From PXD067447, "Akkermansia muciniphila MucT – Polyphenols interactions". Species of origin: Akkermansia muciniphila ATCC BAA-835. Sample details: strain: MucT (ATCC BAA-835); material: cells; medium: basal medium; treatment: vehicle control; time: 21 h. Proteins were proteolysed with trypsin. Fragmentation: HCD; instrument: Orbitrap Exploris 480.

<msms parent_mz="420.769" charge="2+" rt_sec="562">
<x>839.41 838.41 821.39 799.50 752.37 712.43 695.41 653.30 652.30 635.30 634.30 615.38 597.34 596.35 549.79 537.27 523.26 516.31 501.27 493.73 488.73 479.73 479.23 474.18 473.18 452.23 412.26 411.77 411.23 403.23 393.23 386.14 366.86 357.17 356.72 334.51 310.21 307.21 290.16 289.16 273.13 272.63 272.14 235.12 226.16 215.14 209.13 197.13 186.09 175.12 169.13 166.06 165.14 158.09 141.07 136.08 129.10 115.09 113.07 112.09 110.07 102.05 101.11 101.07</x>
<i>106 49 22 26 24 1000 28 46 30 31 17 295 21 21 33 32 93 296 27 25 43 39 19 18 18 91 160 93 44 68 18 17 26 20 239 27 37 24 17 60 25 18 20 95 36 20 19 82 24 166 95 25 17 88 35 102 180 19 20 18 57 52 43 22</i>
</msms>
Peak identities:
175.12  y1 +R
403.23  y3 +VE
516.31  y4 +L
615.38  y5 +V
712.43  y6 +P
356.72  y6(2+)
226.16  b2 +KP
158.09  y1-17
695.41  y6-17
209.13  b2-17
307.21  b3-18
101.11  a1
411.77  p-18(2+)
412.26  p-17(2+)
169.13  int. PV-28
197.13  int. PV
310.21  int. PVL
102.05  imm E
112.09  imm R-17
Suggested sequence: KPVLVER (prob. 0.99)
Mods: none; Monoisotopic mass: 839.5229 Da; Matched intensity: 62%; Bond coverage: 5 of 6; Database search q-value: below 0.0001; Protein match: Alpha-1,3-galactosidase A (glaA, B2UL12); Location: 483-489; Organism: Akkermansia muciniphila; Precursor neutral mass: 839.523 Da; Residues the ladder does not order: V5-E6